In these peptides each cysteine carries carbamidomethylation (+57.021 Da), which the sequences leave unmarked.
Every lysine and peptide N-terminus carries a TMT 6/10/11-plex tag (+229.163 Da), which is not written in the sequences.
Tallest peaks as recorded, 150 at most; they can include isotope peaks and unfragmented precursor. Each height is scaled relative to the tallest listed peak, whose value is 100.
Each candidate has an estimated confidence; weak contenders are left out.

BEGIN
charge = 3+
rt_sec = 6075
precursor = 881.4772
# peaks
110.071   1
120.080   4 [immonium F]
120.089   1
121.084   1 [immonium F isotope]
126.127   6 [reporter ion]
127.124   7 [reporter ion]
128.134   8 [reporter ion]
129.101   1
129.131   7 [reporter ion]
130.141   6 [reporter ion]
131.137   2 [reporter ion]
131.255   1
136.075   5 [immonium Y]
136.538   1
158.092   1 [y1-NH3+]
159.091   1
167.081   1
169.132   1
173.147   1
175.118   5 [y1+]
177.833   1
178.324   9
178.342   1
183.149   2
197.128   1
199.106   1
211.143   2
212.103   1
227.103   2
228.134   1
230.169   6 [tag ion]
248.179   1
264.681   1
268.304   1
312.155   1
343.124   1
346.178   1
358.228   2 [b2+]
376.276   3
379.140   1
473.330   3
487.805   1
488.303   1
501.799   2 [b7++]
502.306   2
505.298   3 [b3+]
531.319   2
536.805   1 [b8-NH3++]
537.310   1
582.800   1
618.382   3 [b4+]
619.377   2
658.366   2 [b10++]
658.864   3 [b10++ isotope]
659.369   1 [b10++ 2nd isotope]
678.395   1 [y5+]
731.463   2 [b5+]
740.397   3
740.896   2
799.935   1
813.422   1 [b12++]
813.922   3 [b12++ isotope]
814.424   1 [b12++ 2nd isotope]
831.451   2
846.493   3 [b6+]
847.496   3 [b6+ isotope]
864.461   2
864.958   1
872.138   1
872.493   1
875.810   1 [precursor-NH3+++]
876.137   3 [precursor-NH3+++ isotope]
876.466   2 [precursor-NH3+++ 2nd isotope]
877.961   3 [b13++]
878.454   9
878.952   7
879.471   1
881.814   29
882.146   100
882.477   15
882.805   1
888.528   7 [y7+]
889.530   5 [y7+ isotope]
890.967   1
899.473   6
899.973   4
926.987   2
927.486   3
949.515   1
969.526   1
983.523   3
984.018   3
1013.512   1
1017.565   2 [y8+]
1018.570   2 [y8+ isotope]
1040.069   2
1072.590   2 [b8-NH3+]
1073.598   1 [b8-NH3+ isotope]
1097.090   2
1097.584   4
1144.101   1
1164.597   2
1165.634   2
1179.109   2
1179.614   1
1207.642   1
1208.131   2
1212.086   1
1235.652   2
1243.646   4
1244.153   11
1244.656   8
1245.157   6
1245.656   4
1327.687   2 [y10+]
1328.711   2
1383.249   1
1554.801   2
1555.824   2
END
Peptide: GAFLIDRSPEYFEPILNYLR, probability 0.99
Chemical formula: C122[13C]4H189N28[15N]O33 | Calculated monoisotopic mass: 2641.4107 Da | Matched intensity: 28% | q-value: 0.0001 | Residues whose order the peaks leave open: G1-A2, S8-E10, Y11-F12, P14-I15, L16-L19

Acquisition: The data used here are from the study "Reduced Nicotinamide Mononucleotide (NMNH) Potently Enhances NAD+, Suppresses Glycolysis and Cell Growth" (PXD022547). Organism of origin: Homo sapiens. The sample: material: cultured cells. The proteins underwent trypsin digestion. Fragmentation: HCD; instrument: Orbitrap Fusion Lumos.